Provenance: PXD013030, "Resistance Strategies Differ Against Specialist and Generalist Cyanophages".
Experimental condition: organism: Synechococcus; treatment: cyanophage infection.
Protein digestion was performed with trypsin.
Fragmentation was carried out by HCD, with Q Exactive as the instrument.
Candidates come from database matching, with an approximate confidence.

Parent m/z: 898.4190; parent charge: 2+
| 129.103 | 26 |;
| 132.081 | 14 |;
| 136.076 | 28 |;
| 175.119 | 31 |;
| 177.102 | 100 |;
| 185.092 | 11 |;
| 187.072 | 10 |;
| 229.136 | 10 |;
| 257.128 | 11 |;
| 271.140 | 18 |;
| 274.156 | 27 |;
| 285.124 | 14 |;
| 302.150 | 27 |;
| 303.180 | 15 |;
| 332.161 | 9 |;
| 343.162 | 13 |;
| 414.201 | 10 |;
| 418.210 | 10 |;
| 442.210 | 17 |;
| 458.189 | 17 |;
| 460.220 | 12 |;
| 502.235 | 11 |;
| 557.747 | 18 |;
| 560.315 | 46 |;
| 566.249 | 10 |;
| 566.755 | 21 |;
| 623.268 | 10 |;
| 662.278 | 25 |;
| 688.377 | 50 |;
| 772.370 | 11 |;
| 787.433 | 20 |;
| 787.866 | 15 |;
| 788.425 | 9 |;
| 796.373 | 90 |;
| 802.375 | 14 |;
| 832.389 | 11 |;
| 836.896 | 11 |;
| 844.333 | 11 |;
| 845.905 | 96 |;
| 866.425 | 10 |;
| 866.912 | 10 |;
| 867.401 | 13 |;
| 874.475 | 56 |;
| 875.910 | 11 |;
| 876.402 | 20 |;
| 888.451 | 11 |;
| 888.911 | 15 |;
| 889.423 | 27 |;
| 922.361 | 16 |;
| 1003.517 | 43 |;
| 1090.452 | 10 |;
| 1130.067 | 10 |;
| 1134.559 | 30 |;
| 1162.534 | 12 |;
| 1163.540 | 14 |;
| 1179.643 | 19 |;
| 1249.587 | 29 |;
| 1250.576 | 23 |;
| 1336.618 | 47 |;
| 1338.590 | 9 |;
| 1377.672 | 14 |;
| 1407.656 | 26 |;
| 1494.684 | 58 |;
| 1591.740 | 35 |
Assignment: [Carbamidomethyl]-FPSASDMESVQGSIQR
Chance of being right: 0.70
Labelled peaks:
y1: 175.119
y2: 303.180
y5: 560.315
y6: 688.377
y8: 874.475
y9: 1003.517
y10: 1134.559
y11: 1249.587
y12: 1336.618
y13: 1407.656
y14: 1494.684
y15: 1591.740
y15^2+: 796.373
b2: 302.150
b4: 460.220
b6: 662.278
b8: 922.361
y15-NH3^2+: 787.866
b4-H2O: 442.210
b10-H2O: 1090.452
a1: 177.102
a2: 274.156
PS internal: 185.092
PSAS internal: 343.162
PSASD internal: 458.189